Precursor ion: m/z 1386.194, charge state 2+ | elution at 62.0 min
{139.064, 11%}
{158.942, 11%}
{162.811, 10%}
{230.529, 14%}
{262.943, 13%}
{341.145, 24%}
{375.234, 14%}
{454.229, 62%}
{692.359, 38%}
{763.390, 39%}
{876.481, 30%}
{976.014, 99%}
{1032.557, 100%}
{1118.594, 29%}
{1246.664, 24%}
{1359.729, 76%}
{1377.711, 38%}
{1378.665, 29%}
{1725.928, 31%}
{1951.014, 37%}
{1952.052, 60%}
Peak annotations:
y3 +SIR: 375.234
y6 +STE: 692.359
y7 +A: 763.390
y8 +L: 876.481
y10 +EL: 1118.594
y11 +Q: 1246.664
y12 +L: 1359.729
y16: 1725.928
y18 +PQ: 1951.014
y18 2+: 976.014
y19 2+ +L: 1032.557
internal-DLPQ: 454.229
Peptide: TAFESGDLPQAASHLQELLASTESIR
Match confidence: 0.90
Monoisotopic mass: 2770.3774 Da; Intensity explained: 73%; Protein match: Interferon-inducible GTPase 5 (IRGC, Q6NXR0); Protein positions: 29-54; Species: Homo sapiens; Precursor neutral mass: 2770.373 Da

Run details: The analysed material came from Homo sapiens. Digestion protease: trypsin. Spectra were acquired by HCD fragmentation.